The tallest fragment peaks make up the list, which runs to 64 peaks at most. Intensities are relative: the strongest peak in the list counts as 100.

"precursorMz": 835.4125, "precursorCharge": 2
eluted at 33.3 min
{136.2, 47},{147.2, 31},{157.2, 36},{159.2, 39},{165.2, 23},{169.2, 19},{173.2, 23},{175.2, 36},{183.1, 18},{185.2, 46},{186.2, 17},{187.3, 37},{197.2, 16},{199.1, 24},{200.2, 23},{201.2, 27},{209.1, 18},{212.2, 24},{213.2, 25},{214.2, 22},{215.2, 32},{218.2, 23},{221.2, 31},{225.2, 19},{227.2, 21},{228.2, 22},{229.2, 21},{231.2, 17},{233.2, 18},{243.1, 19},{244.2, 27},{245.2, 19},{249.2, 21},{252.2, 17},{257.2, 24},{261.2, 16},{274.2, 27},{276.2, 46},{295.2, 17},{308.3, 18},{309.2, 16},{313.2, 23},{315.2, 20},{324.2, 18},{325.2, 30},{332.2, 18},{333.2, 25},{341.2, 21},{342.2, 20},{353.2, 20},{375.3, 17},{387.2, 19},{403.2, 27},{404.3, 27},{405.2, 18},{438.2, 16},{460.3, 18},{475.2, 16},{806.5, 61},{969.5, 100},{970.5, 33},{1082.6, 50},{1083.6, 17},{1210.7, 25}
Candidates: {"ALFQQIYGSGSDEVR": 0.99}
Elemental formula: C73H112N20O25
Calculated monoisotopic mass: 1668.8107 Da
Explained intensity: 35%
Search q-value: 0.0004
Protein's organism: Apis mellifera
Specificity: one end was not made by the enzyme
Marked peaks: Imm-Y at 136.2, a2 or y1-H2O at 157.2, y1 at 175.2, b2 at 185.2, y2-NH3 at 257.2, y2 at 274.2, b3 at 332.2, y7^2 at 375.3, y3 at 403.2, b4 at 460.3, y8 at 806.5, y9 at 969.5, y9 M+1 at 970.5, y10 at 1082.6, y10 M+1 at 1083.6, y11 at 1210.7

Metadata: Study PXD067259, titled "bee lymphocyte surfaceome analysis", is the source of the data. The sample derives from Apis mellifera. Sample conditions: material: hemocytes; extract: cell-surface tryptic shaving peptides. Proteins were subjected to digestion with trypsin. Acquisition details: instrument Orbitrap Exploris 240, fragmentation HCD. The fragment scans are low resolution (about ±0.5 m/z).